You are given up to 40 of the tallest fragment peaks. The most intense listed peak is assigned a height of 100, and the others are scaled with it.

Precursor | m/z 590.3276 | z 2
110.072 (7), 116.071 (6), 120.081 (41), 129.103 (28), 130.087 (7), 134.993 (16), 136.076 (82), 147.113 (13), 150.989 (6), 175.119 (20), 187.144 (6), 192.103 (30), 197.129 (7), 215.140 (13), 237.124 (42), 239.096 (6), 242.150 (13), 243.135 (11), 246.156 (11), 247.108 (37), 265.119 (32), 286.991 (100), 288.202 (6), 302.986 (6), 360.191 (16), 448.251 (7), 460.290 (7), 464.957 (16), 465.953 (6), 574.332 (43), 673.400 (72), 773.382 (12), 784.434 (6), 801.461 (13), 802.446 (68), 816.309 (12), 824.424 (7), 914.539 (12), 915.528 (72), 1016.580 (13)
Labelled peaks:
y1 +R 175.119
y2 +A 246.156
y4 +TI 460.290
y5 +N 574.332
y6 +V 673.400
y7 +Q(+0.98) 802.446
y8 +L 915.528
y9 +T 1016.580
b2 +YT 265.119
y7-H2O 784.434
b2-H2O 247.108
b3-H2O 360.191
a2 237.124
TL-CO internal 187.144
TL-H2O internal 197.129
TL internal 215.140
LQ(+0.98) internal 243.135
Imm-Y 136.076
Ranking:
- YTLQ(+0.98)VNTIAR | 99%
Formula: C52H86N14O17; Calculated monoisotopic mass: 1178.6295 Da; Precursor error: +9.4 ppm; Backbone bonds with an ion: 8 of 9; From protein: Hydroperoxide isomerase ALOXE3 (ALOXE3, Q9BYJ1); Residues: 443-452; Species: Homo sapiens; Measured neutral mass: 1178.641 Da; Order taken from the database: T7-I8

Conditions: This one is from Homo sapiens. Enzymatic digestion was performed using trypsin. Fragmentation | HCD.